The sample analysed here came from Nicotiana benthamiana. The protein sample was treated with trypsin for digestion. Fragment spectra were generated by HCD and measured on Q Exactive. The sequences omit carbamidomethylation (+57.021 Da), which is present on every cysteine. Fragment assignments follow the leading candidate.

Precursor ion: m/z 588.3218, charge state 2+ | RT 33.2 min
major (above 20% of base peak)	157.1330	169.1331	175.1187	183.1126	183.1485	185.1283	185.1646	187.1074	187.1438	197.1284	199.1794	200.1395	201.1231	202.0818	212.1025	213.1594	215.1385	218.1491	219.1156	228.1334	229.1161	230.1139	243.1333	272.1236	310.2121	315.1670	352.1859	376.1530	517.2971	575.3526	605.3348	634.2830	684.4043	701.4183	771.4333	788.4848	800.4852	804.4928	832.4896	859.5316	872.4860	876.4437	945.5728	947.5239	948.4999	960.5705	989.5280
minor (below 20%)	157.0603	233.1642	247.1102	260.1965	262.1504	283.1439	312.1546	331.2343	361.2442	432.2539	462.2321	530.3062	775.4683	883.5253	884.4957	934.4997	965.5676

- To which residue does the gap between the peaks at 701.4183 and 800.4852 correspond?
  The spacing of 99.0669 matches valine (V), whose residue mass is 99.0684.

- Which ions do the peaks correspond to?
  260.1965 y2 +LK
331.2343 y3 +A
517.2971 y5 +GE
701.4183 y7 +IA
800.4852 y8 +V
947.5239 y9 +M[Oxidation]
229.1161 b2 +DL
376.1530 b3 +M[Oxidation]
883.5253 y9-CH4SO
312.1546 b3-CH4SO
201.1231 a2

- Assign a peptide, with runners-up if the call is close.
  * DLM[Oxidation]VIAGEALK (99%)

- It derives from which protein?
  3-ketoacyl-CoA synthase (LOC104234356, A0A1U7X232, Nicotiana sylvestris), residues 331 to 341; number of other genes with the same peptide: 5.